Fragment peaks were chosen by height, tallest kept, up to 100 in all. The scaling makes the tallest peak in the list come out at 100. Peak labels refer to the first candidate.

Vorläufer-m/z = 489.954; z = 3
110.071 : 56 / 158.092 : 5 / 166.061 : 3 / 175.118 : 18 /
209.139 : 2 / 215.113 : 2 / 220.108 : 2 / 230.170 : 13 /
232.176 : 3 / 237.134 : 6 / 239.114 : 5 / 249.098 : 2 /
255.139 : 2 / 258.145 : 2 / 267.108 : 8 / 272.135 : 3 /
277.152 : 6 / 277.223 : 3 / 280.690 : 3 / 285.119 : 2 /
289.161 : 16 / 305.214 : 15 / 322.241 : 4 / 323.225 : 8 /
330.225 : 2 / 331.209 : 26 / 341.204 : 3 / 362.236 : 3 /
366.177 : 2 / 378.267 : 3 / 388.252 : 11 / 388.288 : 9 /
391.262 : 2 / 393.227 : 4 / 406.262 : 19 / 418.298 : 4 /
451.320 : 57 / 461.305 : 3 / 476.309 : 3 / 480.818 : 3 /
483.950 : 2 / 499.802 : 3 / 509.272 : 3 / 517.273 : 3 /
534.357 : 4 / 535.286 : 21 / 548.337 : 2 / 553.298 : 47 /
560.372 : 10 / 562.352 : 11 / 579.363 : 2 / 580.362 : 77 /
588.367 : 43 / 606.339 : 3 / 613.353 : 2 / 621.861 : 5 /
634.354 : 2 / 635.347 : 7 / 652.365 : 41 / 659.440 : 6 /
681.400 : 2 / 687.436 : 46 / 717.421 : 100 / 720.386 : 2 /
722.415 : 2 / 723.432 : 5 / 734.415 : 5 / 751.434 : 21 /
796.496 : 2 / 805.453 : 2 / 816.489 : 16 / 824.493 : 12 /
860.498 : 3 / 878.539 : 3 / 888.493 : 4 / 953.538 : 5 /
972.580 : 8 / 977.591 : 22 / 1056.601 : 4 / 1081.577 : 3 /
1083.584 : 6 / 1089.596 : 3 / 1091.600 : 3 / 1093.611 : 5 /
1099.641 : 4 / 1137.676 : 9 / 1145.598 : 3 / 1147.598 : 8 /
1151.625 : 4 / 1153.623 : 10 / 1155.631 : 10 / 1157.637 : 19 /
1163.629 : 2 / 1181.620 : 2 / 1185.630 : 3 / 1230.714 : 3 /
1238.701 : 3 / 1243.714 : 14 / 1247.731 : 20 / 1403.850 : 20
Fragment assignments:
ion	m/z
y1 +K[TMTpro]	451.320
y2 +E	580.362
y3 +H	717.421
y4 +V	816.489
b1 +[TMTpro]-T	406.262
b2 +M[Oxidation]	553.298
b3 +V	652.365
b4 +V	751.434
b5 +H	888.493
b6^2 +E	509.272
y2-18	562.352
b2-18	535.286
b3-64	588.367
b3-18	634.354
b4-64	687.436
b5-64	824.493
b6-64	953.538
a1	378.267
a5	860.498
parent-18^3	483.950
VH-28 internal	209.139
VH internal	237.134
HE-28 internal	239.114
HE-18 internal	249.098
HE internal	267.108
VHE internal	366.177
imm. H	110.071
whole tag	305.214
Peptide call: [TMTpro]-TM[Oxidation]VVHEK[TMTpro]
Match probability: 99%
PTMs: a TMTpro tag on the N-terminus, oxidation on M2 and a TMTpro tag on K7; Calculated monoisotopic mass: 1466.8412 Da; Backbone bonds with an ion: 6 of 6; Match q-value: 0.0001; Source protein: Superoxide dismutase [Cu-Zn] (Sod1, P08228); Position in protein: 117-123; Protein's organism: Mus musculus; Precursor neutral mass: 1466.840 Da; Residues whose order the peaks leave open: none

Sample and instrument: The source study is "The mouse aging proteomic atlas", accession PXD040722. The sample analysed here came from Mus musculus. Sample conditions: strain: C57BL/6J; genotype: wild type; mixed in run: ages 6, 15, 24 and 30 months. The enzyme used for digestion was trypsin. Mass spectrometer used: Orbitrap Fusion Lumos.